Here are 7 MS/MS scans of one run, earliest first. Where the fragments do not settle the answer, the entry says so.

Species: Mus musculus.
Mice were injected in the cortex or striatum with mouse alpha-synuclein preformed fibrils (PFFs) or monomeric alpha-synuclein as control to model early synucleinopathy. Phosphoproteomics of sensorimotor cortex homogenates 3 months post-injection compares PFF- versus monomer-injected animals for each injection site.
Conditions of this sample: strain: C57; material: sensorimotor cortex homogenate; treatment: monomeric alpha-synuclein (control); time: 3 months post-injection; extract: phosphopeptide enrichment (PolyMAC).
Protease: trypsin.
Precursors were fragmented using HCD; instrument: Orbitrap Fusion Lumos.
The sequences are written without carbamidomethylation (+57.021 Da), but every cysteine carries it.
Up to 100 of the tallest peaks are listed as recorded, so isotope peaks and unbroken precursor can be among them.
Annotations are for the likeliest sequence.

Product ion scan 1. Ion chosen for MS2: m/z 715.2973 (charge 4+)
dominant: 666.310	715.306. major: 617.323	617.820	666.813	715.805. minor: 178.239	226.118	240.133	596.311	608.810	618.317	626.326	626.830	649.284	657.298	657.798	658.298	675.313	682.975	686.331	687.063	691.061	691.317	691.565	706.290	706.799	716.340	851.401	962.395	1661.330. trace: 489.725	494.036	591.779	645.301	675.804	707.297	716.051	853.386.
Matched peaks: none made
Proposed peptide: no peptide assigned

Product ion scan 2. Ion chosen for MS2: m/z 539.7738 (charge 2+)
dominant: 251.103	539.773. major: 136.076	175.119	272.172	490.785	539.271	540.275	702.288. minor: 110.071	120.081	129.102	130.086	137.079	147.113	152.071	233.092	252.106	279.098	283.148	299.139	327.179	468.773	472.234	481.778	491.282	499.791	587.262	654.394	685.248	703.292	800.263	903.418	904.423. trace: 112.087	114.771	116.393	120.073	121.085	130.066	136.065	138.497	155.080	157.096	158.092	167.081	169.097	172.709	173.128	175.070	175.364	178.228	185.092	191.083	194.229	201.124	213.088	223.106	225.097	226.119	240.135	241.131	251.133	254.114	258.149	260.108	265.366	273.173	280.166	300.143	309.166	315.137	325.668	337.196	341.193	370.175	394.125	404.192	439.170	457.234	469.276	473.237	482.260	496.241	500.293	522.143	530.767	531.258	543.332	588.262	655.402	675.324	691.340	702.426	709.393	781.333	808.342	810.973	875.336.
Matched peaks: none made
Proposed peptide: no reliable match

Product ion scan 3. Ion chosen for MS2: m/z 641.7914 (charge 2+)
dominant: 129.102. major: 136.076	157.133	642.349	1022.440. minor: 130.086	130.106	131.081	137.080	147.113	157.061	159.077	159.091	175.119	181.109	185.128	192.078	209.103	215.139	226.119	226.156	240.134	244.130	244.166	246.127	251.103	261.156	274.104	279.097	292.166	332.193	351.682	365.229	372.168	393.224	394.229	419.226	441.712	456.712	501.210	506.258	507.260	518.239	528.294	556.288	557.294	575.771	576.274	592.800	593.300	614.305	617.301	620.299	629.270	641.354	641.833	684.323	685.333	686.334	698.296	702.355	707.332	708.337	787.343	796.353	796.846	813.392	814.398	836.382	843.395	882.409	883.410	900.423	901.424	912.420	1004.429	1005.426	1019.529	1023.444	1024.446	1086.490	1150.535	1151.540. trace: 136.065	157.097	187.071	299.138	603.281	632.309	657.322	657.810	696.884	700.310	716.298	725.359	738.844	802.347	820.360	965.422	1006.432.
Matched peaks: none made
Proposed peptide: unknown
Some peaks fit a peptide that may have been co-isolated: AIAHYEQSADYYKGEESNSSANK (4+, m/z 641.29): 147.11 y1, 185.13 b2, 261.16 y2, 332.19 y3, 393.22 b4, 419.23 y4, 506.26 y5, 556.29 b5, 620.30 y6, 685.33 b6, 707.33 y7, 813.39 b7, 900.42 b8, 965.42 y9, 1022.44 y10, 1086.49 b10, 1150.54 y11

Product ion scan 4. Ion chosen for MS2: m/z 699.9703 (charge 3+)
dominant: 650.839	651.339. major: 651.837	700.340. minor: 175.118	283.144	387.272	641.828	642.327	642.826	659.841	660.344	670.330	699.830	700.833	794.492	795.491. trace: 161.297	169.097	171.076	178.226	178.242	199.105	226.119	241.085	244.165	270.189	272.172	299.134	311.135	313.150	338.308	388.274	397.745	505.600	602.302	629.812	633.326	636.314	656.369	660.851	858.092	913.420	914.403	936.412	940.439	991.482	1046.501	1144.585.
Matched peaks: none made
Proposed peptide: unidentified

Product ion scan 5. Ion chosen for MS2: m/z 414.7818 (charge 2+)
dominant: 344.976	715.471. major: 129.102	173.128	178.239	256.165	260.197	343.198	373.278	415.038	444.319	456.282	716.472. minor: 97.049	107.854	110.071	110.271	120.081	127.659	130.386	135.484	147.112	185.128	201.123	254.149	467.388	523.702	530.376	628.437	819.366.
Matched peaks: 147.11 y1, 260.20 y2, 373.28 y3, 444.32 y4, 628.44 y6, 715.47 y7, 201.12 b2, 456.28 b5, 129.10 y1-H2O, 254.15 b3-H2O, 173.13 a2, 185.13 internal-AL, 256.17 internal-ALA, 343.20 internal-SALA, 716.47 y7 isotope
Proposed peptide: ISALALLK
Probability correct: 0.95
Lower-ranked matches: none in contention
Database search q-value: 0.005

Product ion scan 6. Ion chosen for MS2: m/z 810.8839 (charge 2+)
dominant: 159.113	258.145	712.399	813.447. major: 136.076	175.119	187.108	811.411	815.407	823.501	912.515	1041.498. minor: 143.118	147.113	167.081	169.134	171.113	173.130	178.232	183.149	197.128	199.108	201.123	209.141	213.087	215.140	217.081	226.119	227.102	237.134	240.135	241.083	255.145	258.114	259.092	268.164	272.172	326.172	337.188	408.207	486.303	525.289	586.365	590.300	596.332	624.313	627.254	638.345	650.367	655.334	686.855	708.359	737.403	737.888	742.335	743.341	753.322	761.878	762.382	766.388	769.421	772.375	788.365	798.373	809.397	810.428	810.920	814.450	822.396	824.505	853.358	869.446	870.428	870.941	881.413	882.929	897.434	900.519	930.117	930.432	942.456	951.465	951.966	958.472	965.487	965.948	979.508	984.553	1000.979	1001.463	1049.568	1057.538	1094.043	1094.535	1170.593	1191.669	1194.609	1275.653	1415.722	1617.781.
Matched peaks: none made
Proposed peptide: unassigned

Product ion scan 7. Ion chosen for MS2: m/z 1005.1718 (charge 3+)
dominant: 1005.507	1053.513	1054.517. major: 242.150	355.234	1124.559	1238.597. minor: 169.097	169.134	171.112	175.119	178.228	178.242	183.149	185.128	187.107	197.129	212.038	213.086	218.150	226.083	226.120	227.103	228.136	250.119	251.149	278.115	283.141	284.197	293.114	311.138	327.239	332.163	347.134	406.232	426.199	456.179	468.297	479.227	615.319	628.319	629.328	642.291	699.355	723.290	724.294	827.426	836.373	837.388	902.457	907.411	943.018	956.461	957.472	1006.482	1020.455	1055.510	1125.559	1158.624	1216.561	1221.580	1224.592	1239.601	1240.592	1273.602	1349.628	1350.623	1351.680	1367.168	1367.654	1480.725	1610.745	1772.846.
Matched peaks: none made
Proposed peptide: unassigned
Some peaks fit a peptide that may have been co-isolated: LGLALNYSVFYYEIQNAPEQACHLAK (3+, m/z 1004.84): 171.11 b2, 218.15 y2, 284.20 b3, 355.23 b4, 956.46 y8, 1053.51 y9, 1124.56 y10, 1238.60 y11